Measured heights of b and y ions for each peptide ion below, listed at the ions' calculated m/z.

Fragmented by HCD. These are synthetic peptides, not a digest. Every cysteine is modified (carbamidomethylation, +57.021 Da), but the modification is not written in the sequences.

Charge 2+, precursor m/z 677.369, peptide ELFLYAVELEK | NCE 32
(147.113 5) y1;
(243.134 53) b2;
(276.155 6) y2;
(389.239 15) y3;
(390.202 22) b3;
(426.229 2) y7^2+;
(503.286 3) b4;
(518.282 19) y4;
(617.350 20) y5;
(688.388 50) y6;
(737.387 2) b6;
(836.455 2) b7;
(851.451 100) y7;
(964.535 36) y8;
(1111.603 31) y9

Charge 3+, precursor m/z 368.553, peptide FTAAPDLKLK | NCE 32
(147.113 16) y1;
(249.123 9) b2;
(251.192 15) y4^2+;
(260.197 16) y2;
(320.160 3) b3;
(357.231 100) y6^2+;
(388.292 18) y3;
(391.198 2) b4;
(392.750 12) y7^2+;
(428.269 2) y8^2+;
(501.376 24) y4;
(616.403 29) y5;
(713.456 60) y6;
(784.493 14) y7;
(855.530 3) y8

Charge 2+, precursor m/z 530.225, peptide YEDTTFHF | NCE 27
(166.086 2) y1;
(293.113 42) b2;
(303.145 32) y2;
(326.658 1) y5^2+;
(408.140 8) b3;
(447.685 2) b7^2+;
(450.214 9) y3;
(509.188 1) b4;
(551.261 9) y4;
(610.235 1) b5;
(652.309 18) y5;
(757.304 1) b6;
(767.336 100) y6;
(894.363 1) b7;
(896.378 38) y7

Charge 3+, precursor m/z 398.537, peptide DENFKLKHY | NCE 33
(182.081 62) y1;
(245.077 15) b2;
(319.140 100) y2;
(344.711 4) y5^2+;
(359.120 7) b3;
(418.245 16) y6^2+;
(447.235 12) y3;
(475.266 13) y7^2+;
(539.788 10) y8^2+;
(560.319 18) y4;
(688.414 24) y5;
(835.482 8) y6

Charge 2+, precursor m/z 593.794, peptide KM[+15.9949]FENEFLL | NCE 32
(132.102 26) y1;
(245.186 34) y2;
(276.138 4) b2;
(333.649 3) b5^2+;
(398.171 11) b6^2+;
(423.206 4) b3;
(552.249 7) b4;
(666.292 18) b5;
(795.334 100) b6;
(942.403 71) b7;
(1055.487 10) b8

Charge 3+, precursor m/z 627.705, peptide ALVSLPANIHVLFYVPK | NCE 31
(147.113 5) y1;
(185.128 45) b2;
(244.166 61) y2;
(284.197 9) b3;
(343.234 6) y3;
(371.229 5) b4;
(501.792 3) y8^2+;
(506.297 3) y4;
(615.356 15) y10^2+;
(650.874 3) y11^2+;
(653.366 4) y5;
(699.401 100) y12^2+;
(755.943 12) y13^2+;
(766.446 7) b8;
(766.450 7) y6;
(799.459 22) y14^2+;
(848.993 16) y15^2+;
(865.518 7) y7;
(1002.577 19) y8;
(1115.657 2) b11;
(1115.661 2) y9;
(1229.704 2) y10;
(1300.741 1) y11;
(1397.794 9) y12